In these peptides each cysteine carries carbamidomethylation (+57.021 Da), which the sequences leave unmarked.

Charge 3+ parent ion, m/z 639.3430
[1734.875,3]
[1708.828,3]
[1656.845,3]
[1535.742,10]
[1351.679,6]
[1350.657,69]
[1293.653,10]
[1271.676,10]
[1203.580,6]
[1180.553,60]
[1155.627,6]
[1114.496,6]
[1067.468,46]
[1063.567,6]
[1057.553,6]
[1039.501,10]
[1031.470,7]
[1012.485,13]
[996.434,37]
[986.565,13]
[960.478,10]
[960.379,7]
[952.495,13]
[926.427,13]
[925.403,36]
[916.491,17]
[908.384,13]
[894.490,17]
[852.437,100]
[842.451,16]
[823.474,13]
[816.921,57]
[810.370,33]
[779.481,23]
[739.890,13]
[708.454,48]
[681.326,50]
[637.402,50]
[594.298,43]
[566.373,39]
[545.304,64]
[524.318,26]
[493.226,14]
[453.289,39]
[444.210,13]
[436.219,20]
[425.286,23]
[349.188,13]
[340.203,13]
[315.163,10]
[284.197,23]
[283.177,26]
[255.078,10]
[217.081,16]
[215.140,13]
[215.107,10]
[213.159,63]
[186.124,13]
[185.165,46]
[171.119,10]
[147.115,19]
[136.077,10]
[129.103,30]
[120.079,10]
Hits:
* IVAPGKGILAADESTGSMAK (confidence 0.99)
Modifications: none | Monoisotopic mass: 1915.0085 Da | Precursor error: -0.7 ppm | Bond coverage: 15 of 19 | Precursor neutral mass: 1915.007 Da | Order not fixed by the main ion series: I1-V2, P4-G5, T15-G16, M18-A19
Fragment matches:
- 129.103: y(1)-H2O
- 147.115: y(1)
- 185.165: a(2)
- 186.124: internal GK
- 213.159: b(2)
- 217.081: internal ES
- 283.177: internal PGK
- 284.197: b(3)
- 349.188: y(3)
- 425.286: b(9)²⁺
- 436.219: y(4)
- 566.373: b(6)
- 594.298: y(6)
- 681.326: y(7)
- 739.890: y(15)²⁺
- 810.370: y(8)
- 816.921: y(17)²⁺
- 852.437: y(18)²⁺
- 908.384: y(9)-NH3
- 925.403: y(9)
- 996.434: y(10)
- 1067.468: y(11)
- 1180.553: y(12)
- 1293.653: y(13)
- 1350.657: y(14)

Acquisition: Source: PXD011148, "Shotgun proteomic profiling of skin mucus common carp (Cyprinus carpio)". Taxonomy: Cyprinus carpio. Peptides were generated by digestion with trypsin. The measurements were made on TripleTOF 5600.